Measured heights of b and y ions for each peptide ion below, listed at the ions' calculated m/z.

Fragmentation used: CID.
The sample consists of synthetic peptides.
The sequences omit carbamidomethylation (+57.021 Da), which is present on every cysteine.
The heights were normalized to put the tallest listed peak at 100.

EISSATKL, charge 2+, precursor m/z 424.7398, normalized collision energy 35
moz 132.102, rel 37, id y1 / moz 243.134, rel 26, id b2 / moz 260.197, rel 89, id y2
moz 303.676, rel 42, id y6²⁺ / moz 359.193, rel 21, id b7²⁺ / moz 361.245, rel 74, id y3
moz 417.198, rel 21, id b4 / moz 432.282, rel 53, id y4 / moz 519.314, rel 37, id y5
moz 589.283, rel 11, id b6 / moz 606.346, rel 100, id y6 / moz 717.378, rel 21, id b7

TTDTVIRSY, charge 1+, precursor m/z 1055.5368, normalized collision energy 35
moz 419.177, rel 1, id b4 / moz 425.214, rel 2, id y3 / moz 518.246, rel 2, id b5
moz 538.298, rel 2, id y4 / moz 631.330, rel 1, id b6 / moz 637.367, rel 2, id y5
moz 738.414, rel 100, id y6 / moz 787.431, rel 15, id b7 / moz 853.441, rel 5, id y7
moz 874.463, rel 6, id b8

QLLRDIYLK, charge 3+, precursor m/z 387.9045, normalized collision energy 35
moz 404.240, rel 50, id y6²⁺ / moz 423.260, rel 100, id y3 / moz 460.782, rel 50, id y7²⁺
moz 508.300, rel 17, id b8²⁺

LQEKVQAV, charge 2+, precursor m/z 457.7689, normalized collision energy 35
moz 189.123, rel 12, id y2 / moz 242.150, rel 41, id b2 / moz 299.682, rel 2, id b5²⁺
moz 317.182, rel 3, id y3 / moz 363.711, rel 3, id b6²⁺ / moz 371.193, rel 10, id b3
moz 399.229, rel 60, id b7²⁺ / moz 401.227, rel 16, id y7²⁺ / moz 416.250, rel 2, id y4
moz 499.287, rel 2, id b4 / moz 544.345, rel 11, id y5 / moz 598.356, rel 7, id b5
moz 673.388, rel 100, id y6 / moz 726.414, rel 25, id b6 / moz 797.452, rel 12, id b7
moz 801.446, rel 3, id y7

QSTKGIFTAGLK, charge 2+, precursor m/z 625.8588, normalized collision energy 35
moz 216.098, rel 4, id b2 / moz 260.197, rel 5, id y2 / moz 317.146, rel 10, id b3
moz 318.689, rel 2, id y6²⁺ / moz 381.711, rel 1, id b7²⁺ / moz 388.255, rel 8, id y4
moz 445.241, rel 4, id b4 / moz 467.753, rel 7, id b9²⁺ / moz 489.303, rel 12, id y5
moz 496.264, rel 4, id b10²⁺ / moz 502.262, rel 2, id b5 / moz 518.313, rel 24, id y10²⁺
moz 552.806, rel 18, id b11²⁺ / moz 561.830, rel 14, id y11²⁺ / moz 615.346, rel 3, id b6
moz 636.372, rel 35, id y6 / moz 749.456, rel 14, id y7 / moz 762.414, rel 3, id b7
moz 806.477, rel 100, id y8 / moz 863.462, rel 2, id b8 / moz 934.499, rel 18, id b9
moz 991.521, rel 8, id b10 / moz 1035.620, rel 21, id y10 / moz 1104.605, rel 19, id b11
moz 1122.652, rel 3, id y11